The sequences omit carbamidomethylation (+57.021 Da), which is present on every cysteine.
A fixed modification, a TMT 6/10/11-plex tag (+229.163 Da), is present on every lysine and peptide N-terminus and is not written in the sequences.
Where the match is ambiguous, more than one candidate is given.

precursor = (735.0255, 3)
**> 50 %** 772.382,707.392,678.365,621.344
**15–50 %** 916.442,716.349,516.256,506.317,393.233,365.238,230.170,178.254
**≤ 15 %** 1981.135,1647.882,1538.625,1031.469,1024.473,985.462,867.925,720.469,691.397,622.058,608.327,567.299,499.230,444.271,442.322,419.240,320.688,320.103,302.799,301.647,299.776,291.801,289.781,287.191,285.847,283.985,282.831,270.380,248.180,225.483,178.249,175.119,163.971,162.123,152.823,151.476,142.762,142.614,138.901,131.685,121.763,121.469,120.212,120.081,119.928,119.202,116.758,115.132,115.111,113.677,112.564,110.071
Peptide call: GPSWDPFRDWYPAHSR
Reliability: 90%
Mods: only the fixed ones
Theoretical neutral mass: 2202.0598 Da
Error: -2.3 ppm
Bonds covered: 6 of 15
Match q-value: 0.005
From protein: Heat shock protein beta-1 (HSPB1, Q3T149)
Residues: 13-28
Ion assignments: 110.071 imm. H | 120.081 imm. F | 175.119 y1 | 230.170 cleaved tag | 287.191 b1 | 516.256 DPFR internal | 567.299 y5 | 716.349 y11^2 | 772.382 b5 | 916.442 y7 | 1031.469 y8

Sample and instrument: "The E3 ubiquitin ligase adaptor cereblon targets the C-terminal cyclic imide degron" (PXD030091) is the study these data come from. Species in the dataset: Homo sapiens and Bos taurus. Experimental condition: material: eye lens; extract: tryptic peptides, high-pH reversed-phase fraction; fraction: 4. Enzyme: trypsin. The instrument was Orbitrap Fusion Lumos, and the fragmentation method was HCD.